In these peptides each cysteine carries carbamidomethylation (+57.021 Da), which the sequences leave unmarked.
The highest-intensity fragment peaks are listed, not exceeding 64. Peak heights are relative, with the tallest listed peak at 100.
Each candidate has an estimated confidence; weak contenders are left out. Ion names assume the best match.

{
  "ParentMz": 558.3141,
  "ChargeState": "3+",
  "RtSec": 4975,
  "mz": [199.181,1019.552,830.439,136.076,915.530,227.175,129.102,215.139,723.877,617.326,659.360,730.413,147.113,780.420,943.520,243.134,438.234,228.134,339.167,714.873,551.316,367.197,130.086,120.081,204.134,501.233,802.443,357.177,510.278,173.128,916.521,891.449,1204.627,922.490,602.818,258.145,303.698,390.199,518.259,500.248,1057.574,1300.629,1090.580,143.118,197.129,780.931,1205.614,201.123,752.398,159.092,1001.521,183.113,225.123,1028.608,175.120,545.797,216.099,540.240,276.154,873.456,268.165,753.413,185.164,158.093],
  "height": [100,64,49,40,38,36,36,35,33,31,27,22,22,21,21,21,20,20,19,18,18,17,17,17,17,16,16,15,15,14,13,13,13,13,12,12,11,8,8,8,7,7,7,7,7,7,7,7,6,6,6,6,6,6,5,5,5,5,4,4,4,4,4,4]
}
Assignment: unidentified
Precursor neutral mass: 1671.920 Da

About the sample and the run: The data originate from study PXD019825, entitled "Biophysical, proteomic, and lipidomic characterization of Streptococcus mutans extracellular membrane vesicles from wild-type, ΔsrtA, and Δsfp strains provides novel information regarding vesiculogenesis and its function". The sample is from Streptococcus mutans serotype C. The sample: material: cytoplasmic membrane; medium: Terleckyj defined medium; genotype: srtA deletion. The protease used was trypsin. Instrument used: Q Exactive HF.